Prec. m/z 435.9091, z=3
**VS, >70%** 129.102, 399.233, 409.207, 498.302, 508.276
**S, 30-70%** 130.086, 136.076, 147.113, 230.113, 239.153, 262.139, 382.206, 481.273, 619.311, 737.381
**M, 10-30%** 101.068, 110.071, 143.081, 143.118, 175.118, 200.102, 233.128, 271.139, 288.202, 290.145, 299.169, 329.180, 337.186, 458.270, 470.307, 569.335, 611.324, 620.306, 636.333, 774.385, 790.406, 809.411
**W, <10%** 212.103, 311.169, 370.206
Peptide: KAAQVATQVFDK (confidence 0.99)
Chemical formula: C58H96N16O18
Mass error: -2.6 ppm
Bonds covered: 8 of 11
Source protein: CDC24 protein (SMACR_07448, A0A8S8ZQF7)
Position in protein: 334-345
Species: Sordaria macrospora
Observed mass: 1304.705 Da
Fragment annotation:
mz,ion
147.113,y1
262.139,y2
409.207,y3
508.276,y4
636.333,y5
737.381,y6
399.233,b4
498.302,b5
569.335,b6
129.102,y1-H2O
130.086,y1-NH3
619.311,y5-NH3
790.406,y7-H2O
382.206,b4-NH3
481.273,b5-NH3
470.307,a5
143.081,int(AA)
200.102,int(AQ)
212.103,int(TQ-H2O)
230.113,int(TQ)
271.139,int(AAQ)
299.169,int(AQV)
311.169,int(TQV-H2O)
329.180,int(TQV)
370.206,int(AAQV)

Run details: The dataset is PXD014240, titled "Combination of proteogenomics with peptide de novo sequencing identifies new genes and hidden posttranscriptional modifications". organism=Sordaria macrospora. Recorded for this sample: strain: R19027 (wild type); genotype: wild type; genome: PRJNA391581; material: mycelium; time: 7 days; medium: BMM liquid medium; method: trypsin digestion, pH 8. Protease for the digest: trypsin.